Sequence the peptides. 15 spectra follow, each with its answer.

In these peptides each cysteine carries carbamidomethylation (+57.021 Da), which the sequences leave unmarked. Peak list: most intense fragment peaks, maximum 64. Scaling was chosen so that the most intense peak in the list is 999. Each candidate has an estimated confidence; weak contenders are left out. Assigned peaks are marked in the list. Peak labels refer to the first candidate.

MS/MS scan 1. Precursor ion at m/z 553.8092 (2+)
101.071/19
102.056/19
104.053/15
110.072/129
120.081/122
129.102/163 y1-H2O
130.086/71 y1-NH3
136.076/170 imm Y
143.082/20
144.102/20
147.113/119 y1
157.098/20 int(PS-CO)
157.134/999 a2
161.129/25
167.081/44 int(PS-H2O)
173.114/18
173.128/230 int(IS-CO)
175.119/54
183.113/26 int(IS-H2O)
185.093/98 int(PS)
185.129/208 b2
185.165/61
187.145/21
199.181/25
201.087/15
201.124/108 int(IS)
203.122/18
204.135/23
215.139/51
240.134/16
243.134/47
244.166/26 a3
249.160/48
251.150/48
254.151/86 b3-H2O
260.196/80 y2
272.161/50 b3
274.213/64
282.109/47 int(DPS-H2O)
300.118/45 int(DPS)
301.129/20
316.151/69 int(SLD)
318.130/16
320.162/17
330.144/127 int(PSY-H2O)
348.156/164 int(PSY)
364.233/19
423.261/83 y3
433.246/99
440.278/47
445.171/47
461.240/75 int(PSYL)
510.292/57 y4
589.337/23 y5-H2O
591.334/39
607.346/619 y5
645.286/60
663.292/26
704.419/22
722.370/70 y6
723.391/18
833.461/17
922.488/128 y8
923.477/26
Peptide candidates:
#1 AISLDPSYLK | very strong, 99%
Molecular formula: C51H83N11O16
Protein: DNAJ domain-containing protein (NCU00170, Q7RXN8)
Position in protein: 587-596
Observed mass: 1105.604 Da
Residues the ladder does not order: A1-I2

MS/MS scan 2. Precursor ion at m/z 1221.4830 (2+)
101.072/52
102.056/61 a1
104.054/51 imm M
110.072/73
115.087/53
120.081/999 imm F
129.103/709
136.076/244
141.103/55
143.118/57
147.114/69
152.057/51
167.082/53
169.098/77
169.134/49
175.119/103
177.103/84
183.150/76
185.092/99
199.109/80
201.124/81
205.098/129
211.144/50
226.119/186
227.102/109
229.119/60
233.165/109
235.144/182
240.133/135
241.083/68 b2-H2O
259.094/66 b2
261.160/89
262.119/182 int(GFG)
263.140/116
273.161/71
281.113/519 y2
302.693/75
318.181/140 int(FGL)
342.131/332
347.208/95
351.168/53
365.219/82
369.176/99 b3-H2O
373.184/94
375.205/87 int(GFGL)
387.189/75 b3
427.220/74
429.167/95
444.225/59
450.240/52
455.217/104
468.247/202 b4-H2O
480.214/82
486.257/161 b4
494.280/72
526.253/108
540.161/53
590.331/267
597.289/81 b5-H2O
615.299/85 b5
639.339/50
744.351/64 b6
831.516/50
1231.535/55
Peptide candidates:
#1 EEKVEEKEES(+79.97)DEDMGFGLFD | strong, 90%
Molecular formula: C100H149N22O45PS
Observed mass: 2440.951 Da
Residues the ladder does not order: K7-L18, F19-D20

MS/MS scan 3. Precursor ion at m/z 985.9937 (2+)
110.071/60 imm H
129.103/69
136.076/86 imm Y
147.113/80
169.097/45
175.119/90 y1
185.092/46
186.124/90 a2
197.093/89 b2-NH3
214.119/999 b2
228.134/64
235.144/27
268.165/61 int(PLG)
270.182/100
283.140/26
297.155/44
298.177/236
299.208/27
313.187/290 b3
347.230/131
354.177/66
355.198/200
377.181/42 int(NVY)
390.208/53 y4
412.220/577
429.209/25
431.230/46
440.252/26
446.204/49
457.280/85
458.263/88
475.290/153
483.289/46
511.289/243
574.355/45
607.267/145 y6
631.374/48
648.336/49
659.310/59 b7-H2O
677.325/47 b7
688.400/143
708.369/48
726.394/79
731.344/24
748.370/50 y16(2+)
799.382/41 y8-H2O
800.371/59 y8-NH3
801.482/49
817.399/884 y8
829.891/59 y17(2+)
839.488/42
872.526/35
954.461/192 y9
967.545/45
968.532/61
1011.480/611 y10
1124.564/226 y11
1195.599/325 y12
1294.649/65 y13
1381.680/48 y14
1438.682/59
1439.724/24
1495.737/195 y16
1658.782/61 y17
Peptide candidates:
#1 VNVYGGSVAIGHPLGCSGAR | very strong, 99%
Molecular formula: C84H135N27O26S
Protein: acetyl-CoA C-acetyltransferase (NCU02571, Q7SHP4)
Position in protein: 343-362
Observed mass: 1969.973 Da
Residues the ladder does not order: V1-N2, P13-L14, G15-C16, S17-A19

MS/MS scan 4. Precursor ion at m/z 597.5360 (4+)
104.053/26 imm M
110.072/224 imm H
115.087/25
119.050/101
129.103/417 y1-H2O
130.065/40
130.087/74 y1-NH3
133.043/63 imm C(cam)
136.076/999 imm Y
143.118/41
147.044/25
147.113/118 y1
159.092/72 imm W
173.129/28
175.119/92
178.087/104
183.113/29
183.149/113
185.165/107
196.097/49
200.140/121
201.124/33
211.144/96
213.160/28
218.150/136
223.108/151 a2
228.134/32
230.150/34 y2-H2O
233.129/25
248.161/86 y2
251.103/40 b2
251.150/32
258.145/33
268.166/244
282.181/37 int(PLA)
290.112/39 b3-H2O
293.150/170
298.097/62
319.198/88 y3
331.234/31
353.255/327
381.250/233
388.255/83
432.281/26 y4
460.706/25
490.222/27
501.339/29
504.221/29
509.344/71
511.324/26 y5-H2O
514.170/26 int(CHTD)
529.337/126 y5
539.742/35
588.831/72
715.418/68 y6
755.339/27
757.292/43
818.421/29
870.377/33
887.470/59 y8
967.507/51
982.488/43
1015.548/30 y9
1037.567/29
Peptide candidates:
#1 YSGVCHTDLHAMKGDWPLATK | strong, 90%
Molecular formula: C105H159N29O31S2
Protein: Alcohol dehydrogenase 1 (adh-1, Q9P6C8)
Position in protein: 43-63
Observed mass: 2386.115 Da
Residues the ladder does not order: Y1-S2, G3-M12, G14-D15

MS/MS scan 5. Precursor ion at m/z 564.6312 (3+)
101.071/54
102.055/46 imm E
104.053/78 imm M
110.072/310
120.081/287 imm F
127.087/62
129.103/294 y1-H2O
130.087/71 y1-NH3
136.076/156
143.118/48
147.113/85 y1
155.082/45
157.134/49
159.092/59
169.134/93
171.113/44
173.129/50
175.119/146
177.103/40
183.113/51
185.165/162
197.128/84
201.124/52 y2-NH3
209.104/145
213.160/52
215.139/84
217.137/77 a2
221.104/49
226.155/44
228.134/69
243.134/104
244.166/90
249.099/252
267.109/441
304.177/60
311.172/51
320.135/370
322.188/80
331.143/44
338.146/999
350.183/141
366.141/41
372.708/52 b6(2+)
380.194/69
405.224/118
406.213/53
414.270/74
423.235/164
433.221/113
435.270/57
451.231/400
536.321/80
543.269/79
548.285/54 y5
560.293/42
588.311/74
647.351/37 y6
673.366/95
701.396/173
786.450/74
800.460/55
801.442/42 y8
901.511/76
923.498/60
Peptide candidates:
#1 IMKEEIFGPVCAVAK | strong, 90%
Molecular formula: C76H126N18O21S2
Protein: Aldehyde dehydrogenase (NCU03415, Q1K5E9)
Position in protein: 393-407
Observed mass: 1690.872 Da
Residues the ladder does not order: I1-I6, G8-P9, C11-A14

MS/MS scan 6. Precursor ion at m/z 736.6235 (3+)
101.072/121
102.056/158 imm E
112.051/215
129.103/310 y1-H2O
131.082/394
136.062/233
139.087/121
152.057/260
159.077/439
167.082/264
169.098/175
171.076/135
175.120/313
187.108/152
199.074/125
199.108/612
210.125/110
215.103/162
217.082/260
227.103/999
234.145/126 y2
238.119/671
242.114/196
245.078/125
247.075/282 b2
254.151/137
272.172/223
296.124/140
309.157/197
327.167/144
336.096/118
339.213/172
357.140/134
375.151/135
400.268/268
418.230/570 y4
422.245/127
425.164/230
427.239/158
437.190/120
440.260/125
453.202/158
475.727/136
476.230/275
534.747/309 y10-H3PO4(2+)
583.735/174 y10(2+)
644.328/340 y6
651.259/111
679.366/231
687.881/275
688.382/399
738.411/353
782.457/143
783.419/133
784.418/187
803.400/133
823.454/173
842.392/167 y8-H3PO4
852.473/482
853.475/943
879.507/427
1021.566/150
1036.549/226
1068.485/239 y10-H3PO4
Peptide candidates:
#1 MDVDEPEPEPES(+79.97)EPEPSSK | strong, 90%
Molecular formula: C88H135N20O42PS
Protein: XRCC4 coiled-coil domain-containing protein (NCU01581, Q1K4W5)
Position in protein: 325-343
Observed mass: 2206.849 Da
Residues the ladder does not order: M1-D2, V3-E9, P10-E13, P14-E15, P16-S17, S18-K19

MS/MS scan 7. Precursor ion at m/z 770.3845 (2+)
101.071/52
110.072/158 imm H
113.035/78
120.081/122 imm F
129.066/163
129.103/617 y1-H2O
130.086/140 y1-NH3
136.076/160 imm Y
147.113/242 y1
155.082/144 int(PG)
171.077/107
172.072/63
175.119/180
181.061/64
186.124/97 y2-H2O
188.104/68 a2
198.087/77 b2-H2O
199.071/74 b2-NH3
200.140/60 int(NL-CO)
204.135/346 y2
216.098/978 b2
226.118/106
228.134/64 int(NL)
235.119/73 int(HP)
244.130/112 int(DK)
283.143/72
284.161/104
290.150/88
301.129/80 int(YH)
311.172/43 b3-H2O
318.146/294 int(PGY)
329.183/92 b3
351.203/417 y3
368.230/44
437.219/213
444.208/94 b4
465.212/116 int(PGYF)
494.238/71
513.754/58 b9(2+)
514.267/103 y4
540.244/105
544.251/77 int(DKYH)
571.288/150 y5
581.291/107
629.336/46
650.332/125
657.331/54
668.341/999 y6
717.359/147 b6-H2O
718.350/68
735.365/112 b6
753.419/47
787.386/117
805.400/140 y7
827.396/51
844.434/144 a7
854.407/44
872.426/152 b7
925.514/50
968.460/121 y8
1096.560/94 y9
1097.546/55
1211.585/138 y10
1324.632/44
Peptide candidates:
#1 TNLDKYHPGYFGK | very strong, 99%
Molecular formula: C72H102N18O20
Protein: Large ribosomal subunit protein uL15 (rpl-28, P08978)
Position in protein: 43-55
Observed mass: 1538.754 Da
Residues the ladder does not order: T1-N2

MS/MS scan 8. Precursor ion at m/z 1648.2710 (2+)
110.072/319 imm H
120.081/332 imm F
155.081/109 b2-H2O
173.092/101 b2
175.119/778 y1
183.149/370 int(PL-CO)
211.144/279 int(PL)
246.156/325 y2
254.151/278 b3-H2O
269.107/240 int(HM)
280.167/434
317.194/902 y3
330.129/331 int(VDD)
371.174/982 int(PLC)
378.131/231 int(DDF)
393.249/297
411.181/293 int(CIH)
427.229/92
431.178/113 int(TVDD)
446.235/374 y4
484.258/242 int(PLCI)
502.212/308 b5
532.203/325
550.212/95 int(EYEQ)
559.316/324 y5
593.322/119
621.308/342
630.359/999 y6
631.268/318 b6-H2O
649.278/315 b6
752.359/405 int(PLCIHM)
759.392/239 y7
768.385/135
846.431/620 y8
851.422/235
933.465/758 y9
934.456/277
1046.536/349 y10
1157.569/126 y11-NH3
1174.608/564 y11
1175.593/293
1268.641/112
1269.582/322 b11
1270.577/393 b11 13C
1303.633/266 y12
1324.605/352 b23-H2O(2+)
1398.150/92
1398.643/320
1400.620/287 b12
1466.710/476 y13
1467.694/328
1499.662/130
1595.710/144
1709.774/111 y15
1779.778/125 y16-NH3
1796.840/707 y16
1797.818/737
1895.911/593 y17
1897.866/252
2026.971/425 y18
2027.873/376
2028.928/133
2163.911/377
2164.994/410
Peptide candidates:
#1 ATVDDFPLCIHMVSNEYEQLSSEALEAAR | very strong, 99%
Molecular formula: C141H219N37O50S2
Protein: 60S ribosomal protein L10 (NCU08964, Q7S7F0)
Position in protein: 41-69
Observed mass: 3294.527 Da
Residues the ladder does not order: A1-T2, V3-D5, P7-H11, N15-E16

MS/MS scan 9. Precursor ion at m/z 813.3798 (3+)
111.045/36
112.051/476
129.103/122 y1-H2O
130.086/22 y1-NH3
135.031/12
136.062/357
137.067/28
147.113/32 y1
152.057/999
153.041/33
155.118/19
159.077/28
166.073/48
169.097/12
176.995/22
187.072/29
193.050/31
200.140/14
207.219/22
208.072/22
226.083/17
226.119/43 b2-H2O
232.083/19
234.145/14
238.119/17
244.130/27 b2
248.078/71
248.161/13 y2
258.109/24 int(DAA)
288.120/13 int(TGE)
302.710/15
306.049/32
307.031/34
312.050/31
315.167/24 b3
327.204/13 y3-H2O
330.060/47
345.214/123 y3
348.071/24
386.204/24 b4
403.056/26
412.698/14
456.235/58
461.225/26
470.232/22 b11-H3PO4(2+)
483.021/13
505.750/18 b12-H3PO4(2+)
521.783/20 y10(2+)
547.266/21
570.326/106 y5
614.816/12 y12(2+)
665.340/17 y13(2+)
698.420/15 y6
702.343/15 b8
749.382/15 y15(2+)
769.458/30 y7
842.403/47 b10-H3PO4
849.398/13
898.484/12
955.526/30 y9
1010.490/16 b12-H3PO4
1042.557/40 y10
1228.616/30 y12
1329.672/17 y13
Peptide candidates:
#1 KDAAASGTAS(+79.97)PATGESGEAKPQPTK via the M+1 peak | strong, 90%
Molecular formula: C97H162N29O42P
Observed mass: 2437.118 Da (M+1 peak)
Residues the ladder does not order: K1-D2, A5-T8, A9-S10, P11-A12, G14-E15, G17-E18, P21-Q22

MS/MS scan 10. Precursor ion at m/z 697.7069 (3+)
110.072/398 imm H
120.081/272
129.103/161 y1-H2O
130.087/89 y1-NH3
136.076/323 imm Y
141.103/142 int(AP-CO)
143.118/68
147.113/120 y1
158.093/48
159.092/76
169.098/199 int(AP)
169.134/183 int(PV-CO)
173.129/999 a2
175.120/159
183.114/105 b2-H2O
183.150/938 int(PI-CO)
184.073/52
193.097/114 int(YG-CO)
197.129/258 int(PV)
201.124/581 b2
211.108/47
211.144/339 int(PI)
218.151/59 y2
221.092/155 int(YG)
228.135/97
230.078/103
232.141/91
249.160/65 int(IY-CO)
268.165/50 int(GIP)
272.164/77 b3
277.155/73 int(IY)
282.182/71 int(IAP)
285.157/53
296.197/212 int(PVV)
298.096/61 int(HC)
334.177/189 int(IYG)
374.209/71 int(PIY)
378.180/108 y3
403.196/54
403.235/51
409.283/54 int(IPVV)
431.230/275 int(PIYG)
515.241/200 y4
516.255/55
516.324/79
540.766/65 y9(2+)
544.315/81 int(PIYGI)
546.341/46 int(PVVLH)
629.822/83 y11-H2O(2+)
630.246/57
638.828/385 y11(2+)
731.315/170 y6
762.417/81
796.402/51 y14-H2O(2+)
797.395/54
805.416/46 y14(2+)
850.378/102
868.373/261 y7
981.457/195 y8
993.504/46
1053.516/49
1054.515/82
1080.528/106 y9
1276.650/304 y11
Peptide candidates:
#1 SIAPIYGIPVVLHTDHCAK | very strong, 99%
Molecular formula: C95H151N25O26S
Protein: Fructose-bisphosphate aldolase (fba, P53444)
Position in protein: 98-116
Observed mass: 2090.099 Da
Residues the ladder does not order: S1-I2, P4-I5, Y6-I8, P9-V10, T14-D15

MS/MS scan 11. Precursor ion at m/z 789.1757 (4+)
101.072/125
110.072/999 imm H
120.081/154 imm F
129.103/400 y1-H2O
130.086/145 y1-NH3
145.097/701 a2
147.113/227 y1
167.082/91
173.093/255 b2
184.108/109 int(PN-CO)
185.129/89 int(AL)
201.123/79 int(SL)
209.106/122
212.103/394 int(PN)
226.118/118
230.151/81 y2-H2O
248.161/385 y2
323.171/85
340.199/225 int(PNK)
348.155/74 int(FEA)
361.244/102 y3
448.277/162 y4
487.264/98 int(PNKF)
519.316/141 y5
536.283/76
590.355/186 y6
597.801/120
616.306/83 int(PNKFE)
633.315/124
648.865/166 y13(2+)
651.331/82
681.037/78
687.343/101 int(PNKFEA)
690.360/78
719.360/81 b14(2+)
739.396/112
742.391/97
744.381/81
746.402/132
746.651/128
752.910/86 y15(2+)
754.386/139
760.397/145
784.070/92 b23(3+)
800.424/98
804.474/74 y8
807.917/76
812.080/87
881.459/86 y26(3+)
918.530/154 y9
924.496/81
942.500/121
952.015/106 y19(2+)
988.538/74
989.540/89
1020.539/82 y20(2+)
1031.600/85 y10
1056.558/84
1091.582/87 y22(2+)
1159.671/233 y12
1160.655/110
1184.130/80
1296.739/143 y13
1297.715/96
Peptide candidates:
#1 TAPNKFEALAAHDALVHAHGALNTLAASLTK | very strong, 99%
Molecular formula: C140H225N41O42
Protein: fumarate hydratase (tca-14, Q7S3Z6)
Position in protein: 326-356
Observed mass: 3152.674 Da
Residues the ladder does not order: T1-A2, P3-K5, F6-L9, D13-A14, L15-V16, H17-A18, G20-A21, T24-L25

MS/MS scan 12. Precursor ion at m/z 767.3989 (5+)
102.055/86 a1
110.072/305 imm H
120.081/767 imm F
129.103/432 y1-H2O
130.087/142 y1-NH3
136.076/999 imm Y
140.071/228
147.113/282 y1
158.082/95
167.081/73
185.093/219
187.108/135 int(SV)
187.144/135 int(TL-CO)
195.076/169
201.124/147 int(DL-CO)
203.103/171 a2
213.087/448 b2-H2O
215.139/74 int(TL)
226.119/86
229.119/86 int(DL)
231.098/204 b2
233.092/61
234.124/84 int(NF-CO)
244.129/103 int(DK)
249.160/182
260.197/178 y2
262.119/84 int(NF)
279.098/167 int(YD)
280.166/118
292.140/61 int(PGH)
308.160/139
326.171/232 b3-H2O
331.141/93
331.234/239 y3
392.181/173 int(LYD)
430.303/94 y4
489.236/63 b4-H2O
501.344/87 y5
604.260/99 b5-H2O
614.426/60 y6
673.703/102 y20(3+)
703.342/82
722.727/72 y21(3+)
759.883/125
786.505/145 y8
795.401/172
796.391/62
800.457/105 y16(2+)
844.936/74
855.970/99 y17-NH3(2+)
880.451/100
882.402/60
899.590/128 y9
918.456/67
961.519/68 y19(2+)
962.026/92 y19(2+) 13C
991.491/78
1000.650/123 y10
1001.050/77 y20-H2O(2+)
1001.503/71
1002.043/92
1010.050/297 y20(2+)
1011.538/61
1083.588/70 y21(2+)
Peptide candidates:
#1 ETLYDLEDKINFSVFPGHQGGPHNHTITALAVALK | strong, 90%
Molecular formula: C174H266N46O52
Protein: Serine hydroxymethyltransferase, cytosolic (for, P34898)
Position in protein: 275-309
Observed mass: 3831.958 Da
Residues the ladder does not order: E1-T2, L3-V14, G17-Q19, G20-H25, T28-A29

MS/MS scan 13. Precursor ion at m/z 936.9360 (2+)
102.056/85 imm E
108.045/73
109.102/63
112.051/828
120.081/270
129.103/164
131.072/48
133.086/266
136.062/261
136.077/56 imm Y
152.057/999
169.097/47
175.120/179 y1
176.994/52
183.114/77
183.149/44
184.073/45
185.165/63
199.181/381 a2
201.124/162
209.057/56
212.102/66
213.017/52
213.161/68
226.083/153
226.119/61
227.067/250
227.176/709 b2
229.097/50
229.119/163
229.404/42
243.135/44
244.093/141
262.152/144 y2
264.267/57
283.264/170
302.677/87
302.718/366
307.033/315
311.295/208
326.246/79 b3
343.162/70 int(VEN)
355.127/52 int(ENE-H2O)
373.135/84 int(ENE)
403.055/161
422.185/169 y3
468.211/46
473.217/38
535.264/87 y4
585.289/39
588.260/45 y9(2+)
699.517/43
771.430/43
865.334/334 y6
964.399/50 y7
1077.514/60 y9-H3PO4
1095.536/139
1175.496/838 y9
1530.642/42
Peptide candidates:
#1 ILVENEPNVS(+79.97)YICSR | strong, 90%
#2 ILVENEPNVSY(+79.97)ICSR | very weak, 10%
The peaks do not settle the modification site.
Molecular formula: C77H126N21O29PS
Protein: Protein kinase gsk3 (prk-1, V5ILY7)
Position in protein: 185-199
Observed mass: 1871.857 Da
Residues the ladder does not order: E4-E6, P7-N8, S10-Y11

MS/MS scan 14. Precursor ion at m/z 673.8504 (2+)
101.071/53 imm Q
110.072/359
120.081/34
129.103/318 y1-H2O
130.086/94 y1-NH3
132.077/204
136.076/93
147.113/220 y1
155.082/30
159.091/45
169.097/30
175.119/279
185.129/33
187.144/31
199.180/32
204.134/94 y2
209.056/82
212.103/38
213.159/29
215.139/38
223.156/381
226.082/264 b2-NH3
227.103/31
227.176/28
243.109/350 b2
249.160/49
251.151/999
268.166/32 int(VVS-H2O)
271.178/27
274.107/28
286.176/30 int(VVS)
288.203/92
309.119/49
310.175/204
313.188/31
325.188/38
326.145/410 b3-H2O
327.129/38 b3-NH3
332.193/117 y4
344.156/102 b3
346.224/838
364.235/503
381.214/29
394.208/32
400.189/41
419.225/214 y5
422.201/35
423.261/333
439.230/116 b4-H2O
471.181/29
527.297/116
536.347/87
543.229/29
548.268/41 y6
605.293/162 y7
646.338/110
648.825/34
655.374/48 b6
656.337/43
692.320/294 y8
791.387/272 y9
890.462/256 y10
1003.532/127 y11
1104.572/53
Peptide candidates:
#1 NQTIVVSGESGAGK | very strong, 99%
Molecular formula: C55H95N17O22
Protein: Myosin-2 (NCU01440, V5INB2)
Position in protein: 161-174
Observed mass: 1345.686 Da
Residues the ladder does not order: N1-Q2, G11-A12

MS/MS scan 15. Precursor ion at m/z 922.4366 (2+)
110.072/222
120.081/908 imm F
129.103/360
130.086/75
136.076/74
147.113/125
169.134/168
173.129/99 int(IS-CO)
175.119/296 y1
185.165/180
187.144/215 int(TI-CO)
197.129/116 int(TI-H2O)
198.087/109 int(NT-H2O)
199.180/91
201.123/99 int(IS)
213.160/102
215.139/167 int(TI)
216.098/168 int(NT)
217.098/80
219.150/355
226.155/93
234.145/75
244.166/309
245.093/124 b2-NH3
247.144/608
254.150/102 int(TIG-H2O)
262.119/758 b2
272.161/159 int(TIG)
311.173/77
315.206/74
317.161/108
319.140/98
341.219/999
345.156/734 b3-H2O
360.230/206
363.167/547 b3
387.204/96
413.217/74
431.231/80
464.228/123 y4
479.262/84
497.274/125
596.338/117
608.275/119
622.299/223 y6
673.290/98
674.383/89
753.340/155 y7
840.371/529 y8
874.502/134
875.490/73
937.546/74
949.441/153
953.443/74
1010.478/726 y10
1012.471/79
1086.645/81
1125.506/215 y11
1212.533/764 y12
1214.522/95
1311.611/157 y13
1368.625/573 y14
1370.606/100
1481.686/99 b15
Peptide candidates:
#1 FNTIGVSDGISMGTTGMR | very strong, 99%
Molecular formula: C76H126N22O27S2
Protein: dihydroxy-acid dehydratase (NCU04579, Q1K658)
Position in protein: 111-128
Observed mass: 1842.859 Da
Residues the ladder does not order: F1-N2, G9-I10, G13-T14, G16-M17

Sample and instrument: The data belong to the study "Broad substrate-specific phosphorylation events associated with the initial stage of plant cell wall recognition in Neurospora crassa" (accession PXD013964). Species sampled: Neurospora crassa. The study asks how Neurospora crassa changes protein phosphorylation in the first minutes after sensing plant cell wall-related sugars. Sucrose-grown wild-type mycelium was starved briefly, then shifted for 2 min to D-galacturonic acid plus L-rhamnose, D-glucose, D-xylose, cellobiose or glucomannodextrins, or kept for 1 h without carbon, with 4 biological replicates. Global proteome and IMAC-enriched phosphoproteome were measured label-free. Digestion enzyme: trypsin. Instrument | Q Exactive.